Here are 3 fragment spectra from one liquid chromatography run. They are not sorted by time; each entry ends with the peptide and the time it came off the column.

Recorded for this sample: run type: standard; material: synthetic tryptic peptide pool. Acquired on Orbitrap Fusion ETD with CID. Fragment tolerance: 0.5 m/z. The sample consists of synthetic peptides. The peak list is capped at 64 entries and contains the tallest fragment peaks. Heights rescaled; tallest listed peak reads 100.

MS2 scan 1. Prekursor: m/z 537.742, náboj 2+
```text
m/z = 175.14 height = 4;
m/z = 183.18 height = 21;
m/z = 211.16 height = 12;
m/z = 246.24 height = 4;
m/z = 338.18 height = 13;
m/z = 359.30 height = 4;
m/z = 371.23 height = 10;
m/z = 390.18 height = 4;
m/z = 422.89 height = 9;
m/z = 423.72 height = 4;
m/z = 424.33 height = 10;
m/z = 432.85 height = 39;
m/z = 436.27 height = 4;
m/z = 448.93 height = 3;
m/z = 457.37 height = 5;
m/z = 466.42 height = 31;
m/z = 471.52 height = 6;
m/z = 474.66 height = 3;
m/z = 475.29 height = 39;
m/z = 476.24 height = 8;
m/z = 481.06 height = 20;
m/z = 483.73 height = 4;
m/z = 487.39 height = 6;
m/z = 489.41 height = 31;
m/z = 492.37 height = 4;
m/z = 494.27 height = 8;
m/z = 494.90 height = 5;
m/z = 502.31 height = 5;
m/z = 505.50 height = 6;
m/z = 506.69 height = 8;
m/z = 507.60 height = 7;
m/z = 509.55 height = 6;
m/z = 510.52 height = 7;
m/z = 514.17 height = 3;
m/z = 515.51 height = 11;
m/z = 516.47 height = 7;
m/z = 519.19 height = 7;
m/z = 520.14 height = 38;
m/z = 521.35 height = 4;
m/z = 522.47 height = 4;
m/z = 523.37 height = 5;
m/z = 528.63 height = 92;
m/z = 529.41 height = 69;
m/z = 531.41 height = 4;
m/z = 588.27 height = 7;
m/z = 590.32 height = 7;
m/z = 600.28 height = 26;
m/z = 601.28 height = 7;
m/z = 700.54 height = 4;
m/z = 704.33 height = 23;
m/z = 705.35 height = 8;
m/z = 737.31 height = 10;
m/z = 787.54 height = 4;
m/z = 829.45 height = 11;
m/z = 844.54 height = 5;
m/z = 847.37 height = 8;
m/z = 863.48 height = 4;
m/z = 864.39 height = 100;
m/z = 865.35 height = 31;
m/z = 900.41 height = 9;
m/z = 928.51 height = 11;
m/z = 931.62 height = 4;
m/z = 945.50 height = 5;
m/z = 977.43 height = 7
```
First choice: PIC[Carbamidomethyl]NDHYR, probability 99%
Annotation: 175.14 (y1), 338.18 (y2), 475.29 (y3), 590.32 (y4), 704.33 (y5), 864.39 (y6), 432.85 (y6^2), 977.43 (y7), 489.41 (y7^2), 211.16 (b2), 371.23 (b3), 600.28 (b5), 737.31 (b6), 900.41 (b7), 847.37 (y6-NH3), 183.18 (a2), 528.63 (precursor-H2O^2), 476.24 (y3+i), 601.28 (b5+i), 705.35 (y5+i), 865.35 (y6+i)
Elution time: 22.0 minutes

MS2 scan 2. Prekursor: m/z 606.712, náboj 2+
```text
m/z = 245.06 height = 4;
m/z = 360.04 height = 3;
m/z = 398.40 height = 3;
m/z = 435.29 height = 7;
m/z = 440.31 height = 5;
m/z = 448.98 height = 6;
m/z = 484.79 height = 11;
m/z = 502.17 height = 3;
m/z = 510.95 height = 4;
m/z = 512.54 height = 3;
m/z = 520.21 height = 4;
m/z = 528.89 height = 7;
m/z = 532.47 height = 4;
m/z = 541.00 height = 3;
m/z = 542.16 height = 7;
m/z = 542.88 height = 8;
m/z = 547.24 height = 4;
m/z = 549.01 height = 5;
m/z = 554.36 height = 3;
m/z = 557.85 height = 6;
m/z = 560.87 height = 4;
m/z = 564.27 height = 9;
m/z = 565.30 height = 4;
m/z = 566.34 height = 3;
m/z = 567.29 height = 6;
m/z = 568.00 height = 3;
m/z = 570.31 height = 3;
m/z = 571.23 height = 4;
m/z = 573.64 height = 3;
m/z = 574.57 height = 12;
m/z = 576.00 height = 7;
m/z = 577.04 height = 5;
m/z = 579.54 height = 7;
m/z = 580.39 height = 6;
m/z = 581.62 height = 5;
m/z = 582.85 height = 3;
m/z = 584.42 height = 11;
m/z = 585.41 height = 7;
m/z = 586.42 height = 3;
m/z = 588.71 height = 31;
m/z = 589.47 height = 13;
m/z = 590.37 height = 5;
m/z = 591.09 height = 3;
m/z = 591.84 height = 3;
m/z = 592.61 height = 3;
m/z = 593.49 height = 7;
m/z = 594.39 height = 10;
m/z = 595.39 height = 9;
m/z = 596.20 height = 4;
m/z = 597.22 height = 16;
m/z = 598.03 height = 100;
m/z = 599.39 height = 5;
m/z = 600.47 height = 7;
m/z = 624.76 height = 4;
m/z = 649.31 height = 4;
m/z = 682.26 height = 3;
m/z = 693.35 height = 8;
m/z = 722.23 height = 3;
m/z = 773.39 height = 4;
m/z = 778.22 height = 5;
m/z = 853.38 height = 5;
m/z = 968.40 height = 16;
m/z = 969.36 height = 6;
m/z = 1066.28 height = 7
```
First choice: DEDC[Carbamidomethyl]EEC[Carbamidomethyl]QK, probability 99%
Annotation: 435.29 (y3), 564.27 (y4), 693.35 (y5), 853.38 (y6), 968.40 (y7), 484.79 (y7^2), 245.06 (b2), 520.21 (b4), 649.31 (b5), 778.22 (b6), 1066.28 (b8), 547.24 (y4-NH3), 502.17 (b4-H2O), 598.03 (precursor-H2O^2), 565.30 (y4+i), 969.36 (y7+i)
Elution time: 10.7 minutes

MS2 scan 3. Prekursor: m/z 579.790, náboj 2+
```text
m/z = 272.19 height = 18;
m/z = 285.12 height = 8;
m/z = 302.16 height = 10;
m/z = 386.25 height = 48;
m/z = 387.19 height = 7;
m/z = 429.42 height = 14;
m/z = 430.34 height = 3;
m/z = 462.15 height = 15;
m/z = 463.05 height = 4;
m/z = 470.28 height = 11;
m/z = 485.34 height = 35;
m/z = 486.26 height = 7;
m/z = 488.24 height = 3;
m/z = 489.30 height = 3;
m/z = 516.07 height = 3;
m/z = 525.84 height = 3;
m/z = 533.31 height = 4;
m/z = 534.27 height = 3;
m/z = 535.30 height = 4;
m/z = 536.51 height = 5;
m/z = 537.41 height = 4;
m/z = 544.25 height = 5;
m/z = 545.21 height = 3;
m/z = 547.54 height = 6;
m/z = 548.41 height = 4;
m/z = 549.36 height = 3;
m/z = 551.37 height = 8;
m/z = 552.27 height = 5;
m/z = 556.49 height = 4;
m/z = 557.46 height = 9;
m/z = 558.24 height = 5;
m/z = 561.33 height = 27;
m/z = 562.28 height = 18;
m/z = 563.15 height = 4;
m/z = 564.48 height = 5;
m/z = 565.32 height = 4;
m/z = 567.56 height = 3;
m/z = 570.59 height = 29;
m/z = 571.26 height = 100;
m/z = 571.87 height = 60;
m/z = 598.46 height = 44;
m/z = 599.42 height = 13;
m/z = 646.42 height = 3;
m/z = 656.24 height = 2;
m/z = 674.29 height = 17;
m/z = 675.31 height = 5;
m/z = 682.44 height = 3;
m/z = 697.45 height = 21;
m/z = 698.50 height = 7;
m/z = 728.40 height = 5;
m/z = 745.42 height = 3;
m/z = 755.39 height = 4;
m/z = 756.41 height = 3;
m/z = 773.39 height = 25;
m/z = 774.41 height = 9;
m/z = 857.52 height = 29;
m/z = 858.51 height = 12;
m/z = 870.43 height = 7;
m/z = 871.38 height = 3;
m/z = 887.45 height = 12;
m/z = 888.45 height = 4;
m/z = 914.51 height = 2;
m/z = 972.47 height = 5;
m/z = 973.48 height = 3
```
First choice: WDC[Carbamidomethyl]VLVNPR, probability 99%
Annotation: 272.19 (y2), 386.25 (y3), 485.34 (y4), 598.46 (y5), 697.45 (y6), 857.52 (y7), 429.42 (y7^2), 972.47 (y8), 302.16 (b2), 462.15 (b3), 561.33 (b4), 674.29 (b5), 773.39 (b6), 887.45 (b7), 656.24 (b5-H2O), 755.39 (b6-H2O), 870.43 (b7-NH3), 745.42 (a6), 571.26 (precursor-H2O^2), 387.19 (y3+i), 463.05 (b3+i), 486.26 (y4+i), 599.42 (y5+i), 675.31 (b5+i), 698.50 (y6+i), 774.41 (b6+i), 858.51 (y7+i), 871.38 (b7-NH3+i), 888.45 (b7+i), 973.48 (y8+i)
Elution time: 35.2 minutes